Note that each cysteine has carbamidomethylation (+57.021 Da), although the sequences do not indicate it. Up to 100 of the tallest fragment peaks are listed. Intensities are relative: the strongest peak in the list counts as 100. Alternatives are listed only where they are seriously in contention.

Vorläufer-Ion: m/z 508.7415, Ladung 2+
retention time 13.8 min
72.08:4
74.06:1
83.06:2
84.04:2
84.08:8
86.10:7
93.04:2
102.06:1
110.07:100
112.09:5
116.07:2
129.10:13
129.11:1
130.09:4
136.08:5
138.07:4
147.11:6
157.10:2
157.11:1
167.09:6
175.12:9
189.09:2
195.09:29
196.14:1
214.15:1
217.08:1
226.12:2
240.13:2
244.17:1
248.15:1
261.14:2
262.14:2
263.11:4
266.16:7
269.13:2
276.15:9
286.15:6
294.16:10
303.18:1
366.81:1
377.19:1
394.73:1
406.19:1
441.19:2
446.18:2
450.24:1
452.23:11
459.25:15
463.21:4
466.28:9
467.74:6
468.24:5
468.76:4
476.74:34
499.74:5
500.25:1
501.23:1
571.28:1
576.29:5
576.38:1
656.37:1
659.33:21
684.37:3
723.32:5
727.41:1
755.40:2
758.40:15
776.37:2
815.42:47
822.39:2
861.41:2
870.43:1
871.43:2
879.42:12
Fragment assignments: V immonium 72.08 | Q-NH3 immonium 84.04 | L/I immonium 86.10 | H immonium 110.07 | R-NH3 immonium 112.09 | int. GV-CO 129.10 | int. GV 157.10 | y1-H2O+ 157.11 | a2+ 167.09 | y1+ 175.12 | b2+ 195.09 | a3+ 266.16 | b3-H2O+ 276.15 | y2-NH3+ 286.15 | b3+ 294.16 | y2+ 303.18 | b4-CH4SO+ 377.19 | b4+ 441.19 | y3-NH3+ 446.18 | y3+ 463.21 | parent-CH4SO++ 476.74 | parent-H2O++ 499.74 | y4+ 576.29 | y5-CH4SO+ 659.33 | y5+ 723.32 | y6-CH4SO+ 758.40 | y7-CH4SO+ 815.42 | y6+ 822.39 | y7+ 879.42
Sequences that fit:
1. HGVM(+15.99)LCQR: 99%
Mods: oxidation on M4; Molecular formula: C40H69N15O12S2; Monoisotopic mass: 1015.4692 Da; Intensity explained: 74%; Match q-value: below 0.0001; Protein match: K16330 (MEDL_6946, A0A8S3QAM9); Protein positions: 523-530; Measured neutral mass: 1015.468 Da; Stretches of unproven order: none

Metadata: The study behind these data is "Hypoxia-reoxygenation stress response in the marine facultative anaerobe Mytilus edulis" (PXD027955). Sampled organism(s): Mytilus edulis. Conditions of this sample: material: digestive gland mitochondria; extract: phosphoprotein enrichment; treatment: normoxic control. Proteins were proteolysed with trypsin. Acquired on Q Exactive.